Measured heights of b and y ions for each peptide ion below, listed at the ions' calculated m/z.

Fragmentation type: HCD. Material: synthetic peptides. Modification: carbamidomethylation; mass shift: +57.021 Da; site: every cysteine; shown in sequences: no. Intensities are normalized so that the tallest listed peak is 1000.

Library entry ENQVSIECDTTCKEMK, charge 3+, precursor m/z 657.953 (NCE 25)
(147.113 7) = y1|(244.093 27) = b2|(278.153 15) = y2|(372.151 48) = b3|(471.220 14) = b4|(586.741 43) = y9^2|(651.262 213) = y10^2|(707.804 174) = y11^2|(751.320 1000) = y12^2|(800.854 327) = y13^2|
(864.884 154) = y14^2|(921.905 9) = y15^2

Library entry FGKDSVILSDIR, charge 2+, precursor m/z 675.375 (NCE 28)
(175.119 68) = y1|(205.097 16) = b2|(288.203 1000) = y2|(333.192 115) = b3|(403.230 48) = y3|(430.747 5) = b8^2|(448.219 259) = b4|(490.262 210) = y4|(535.251 109) = b5|(573.330 374) = y10^2|
(588.319 14) = b11^2|(601.841 242) = y11^2|(603.346 336) = y5|(634.320 275) = b6|(716.430 610) = y6|(747.404 178) = b7|(815.499 185) = y7|(860.488 129) = b8|(902.531 345) = y8|(947.520 27) = b9|
(1017.557 531) = y9|(1062.547 283) = b10|(1145.652 14) = y10|(1175.631 16) = b11|(1202.674 24) = y11

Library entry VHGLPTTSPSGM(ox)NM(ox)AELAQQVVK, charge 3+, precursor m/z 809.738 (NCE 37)
(147.113 219) = y1|(173.128 14) = y3^2|(237.135 678) = b2|(237.158 33) = y4^2|(246.181 212) = y2|(294.156 1000) = b3|(345.250 130) = y3|(397.214 23) = b8^2|(407.240 587) = b4|(473.308 155) = y4|
(504.293 30) = b5|(601.367 116) = y5|(605.341 44) = b6|(672.404 291) = y6|(706.388 53) = b7|(785.488 241) = y7|(793.420 206) = b8|(817.897 24) = y15^2|(914.531 208) = y8|(977.505 28) = b10|
(985.568 226) = y9|(1034.526 78) = b11|(1181.562 27) = b12|(1246.646 26) = y11

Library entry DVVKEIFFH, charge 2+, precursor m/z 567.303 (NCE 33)
(156.077 1000) = y1|(215.103 448) = b2|(303.145 302) = y2|(314.171 60) = b3|(410.721 183) = y6^2|(442.266 21) = b4|(450.214 189) = y3|(460.255 159) = y7^2|(509.790 30) = y8^2|(563.298 131) = y4|
(571.309 129) = b5|(684.393 99) = b6|(692.340 303) = y5|(820.435 358) = y6|(831.461 70) = b7|(919.504 181) = y7|(978.529 49) = b8

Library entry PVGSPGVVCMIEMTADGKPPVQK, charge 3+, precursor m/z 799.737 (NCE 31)
(147.113 102) = y1|(197.128 290) = b2|(254.150 228) = b3|(275.171 55) = y2|(341.182 299) = b4|(377.235 14) = y7^2|(434.748 30) = y8^2|(438.235 21) = b5|(470.267 42) = y9^2|(471.293 79) = y4|
(495.256 45) = b6|(520.790 55) = y10^2|(568.345 1000) = y5|(586.311 41) = y11^2|(594.325 167) = b7|(650.832 28) = y12^2|(693.393 172) = b8|(696.440 34) = y6|(753.462 187) = y7|(772.894 20) = y14^2|
(852.910 36) = y15^2|(853.424 196) = b9|(868.489 187) = y8|(902.444 80) = y16^2|(939.526 209) = y9|(984.464 171) = b10|(1029.015 188) = y19^2|(1040.573 178) = y10|(1072.531 25) = y20^2|(1097.548 65) = b11|
(1101.042 53) = y21^2|(1171.614 123) = y11|(1226.591 81) = b12|(1300.657 126) = y12|(1413.741 45) = y13|(1544.781 17) = y14|(1704.812 21) = y15

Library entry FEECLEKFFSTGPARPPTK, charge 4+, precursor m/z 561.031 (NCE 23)
(147.113 21) = y1|(277.118 30) = b2|(308.847 11) = y9^3|(337.858 37) = y10^3|(383.732 57) = y7^2|(386.880 120) = y11^3|(412.243 138) = y8^2|(435.903 42) = y12^3|(442.266 18) = y4|(462.767 208) = y9^2|
(478.602 187) = y13^3|(506.283 1000) = y10^2|(521.616 266) = y14^3|(559.310 367) = y15^3|(579.817 519) = y11^2|(612.654 458) = y16^3|(653.351 158) = y12^2|(655.668 255) = y17^3|(717.399 13) = y13^2|(766.457 16) = y7|
(823.478 14) = y8|(900.425 10) = b15^2

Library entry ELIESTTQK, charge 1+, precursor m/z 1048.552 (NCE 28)
(243.134 435) = b2|(376.219 949) = y3|(477.267 591) = y4|(485.261 302) = b4|(564.299 1000) = y5|(572.293 405) = b5|(693.341 740) = y6|(806.425 256) = y7

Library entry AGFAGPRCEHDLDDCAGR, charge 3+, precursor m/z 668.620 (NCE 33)
(129.066 95) = b2|(175.119 262) = y1|(232.140 71) = y2|(276.134 595) = b3|(303.178 53) = y3|(347.171 55) = b4|(463.208 718) = y4|(529.720 174) = y9^2|(542.243 186) = b10^2|(578.235 718) = y5|
(599.757 753) = b11^2|(656.299 126) = b12^2|(693.262 733) = y6|(713.812 150) = b13^2|(752.307 72) = y12^2|(771.326 216) = b14^2|(800.833 225) = y13^2|(806.346 872) = y7|(817.377 55) = b8|(829.344 1000) = y14^2|
(851.341 93) = b15^2|(864.862 822) = y15^2|(921.373 971) = y8|(938.397 226) = y16^2|(946.420 480) = b9|(966.907 222) = y17^2|(1058.432 130) = y9|(1347.505 46) = y11

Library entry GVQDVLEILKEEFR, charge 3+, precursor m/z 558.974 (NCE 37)
(157.097 519) = b2|(175.119 201) = y1|(285.156 67) = b3|(322.187 640) = y2|(354.687 179) = y5^2|(400.183 38) = b4|(411.229 312) = y6^2|(451.230 277) = y3|(467.771 235) = y7^2|(499.251 12) = b5|
(532.293 306) = y8^2|(580.273 720) = y4|(588.835 455) = y9^2|(638.369 157) = y10^2|(695.882 172) = y11^2|(708.367 948) = y5|(750.901 154) = b13^2|(759.912 59) = y12^2|(821.452 1000) = y6|(934.536 651) = y7|
(1063.578 588) = y8|(1176.662 337) = y9|(1275.731 78) = y10|(1390.758 32) = y11

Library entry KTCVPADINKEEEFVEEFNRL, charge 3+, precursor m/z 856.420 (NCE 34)
(132.102 131) = y1|(230.150 177) = b2|(288.203 97) = y2|(390.181 158) = b3|(402.246 135) = y3|(489.249 653) = b4|(549.314 384) = y4|(628.819 94) = b11^2|(657.339 148) = b6|(678.357 503) = y5|
(693.340 75) = b12^2|(757.861 67) = b13^2|(772.366 440) = b7|(784.883 76) = y12^2|(807.400 1000) = y6|(885.450 202) = b8|(898.447 105) = y14^2|(906.468 681) = y7|(999.493 177) = b9|(1040.005 528) = y17^2|
(1053.536 591) = y8|(1127.588 66) = b10|(1182.579 398) = y9|(1311.622 433) = y10|(1440.664 217) = y11|(1568.759 63) = y12

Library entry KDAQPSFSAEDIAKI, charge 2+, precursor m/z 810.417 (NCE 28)
(132.102 41) = y1|(244.129 162) = b2|(260.197 725) = y2|(315.166 85) = b3|(331.234 343) = y3|(443.225 423) = b4|(444.318 189) = y4|(531.249 46) = b10^2|(540.278 53) = b5|(559.345 122) = y5|
(588.762 183) = b11^2|(627.310 36) = b6|(645.304 72) = b12^2|(680.823 44) = b13^2|(688.388 40) = y6|(744.870 135) = b14^2|(746.370 51) = y14^2|(759.425 52) = y7|(774.378 145) = b7|(846.457 105) = y8|
(861.410 77) = b8|(932.447 78) = b9|(993.525 63) = y9|(1061.490 109) = b10|(1080.557 66) = y10|(1176.517 545) = b11|(1177.610 1000) = y11|(1289.601 287) = b12|(1305.668 29) = y12|(1360.638 440) = b13|
(1376.706 82) = y13|(1491.733 70) = y14

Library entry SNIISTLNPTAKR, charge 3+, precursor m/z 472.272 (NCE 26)
(175.119 28) = y1|(202.082 693) = b2|(238.153 3) = y4^2|(286.679 45) = y5^2|(303.214 8) = y2|(315.166 248) = b3|(343.701 61) = y6^2|(374.251 12) = y3|(400.243 77) = y7^2|(428.250 30) = b4|
(450.767 131) = y8^2|(475.299 14) = y4|(494.283 1000) = y9^2|(515.282 4) = b5|(550.825 793) = y10^2|(572.352 258) = y5|(607.367 266) = y11^2|(616.330 4) = b6|(664.388 12) = y12^2|(686.394 123) = y6|
(799.478 38) = y7|(900.526 23) = y8|(987.558 48) = y9|(1100.642 2) = y10

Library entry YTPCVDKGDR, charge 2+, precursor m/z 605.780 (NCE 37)
(175.119 388) = y1|(265.118 123) = b2|(347.167 101) = y3|(425.198 301) = y7^2|(473.724 1000) = y8^2|(475.262 528) = y4|(524.248 85) = y9^2|(590.289 255) = y5|(689.358 381) = y6|(849.388 421) = y7|
(946.441 770) = y8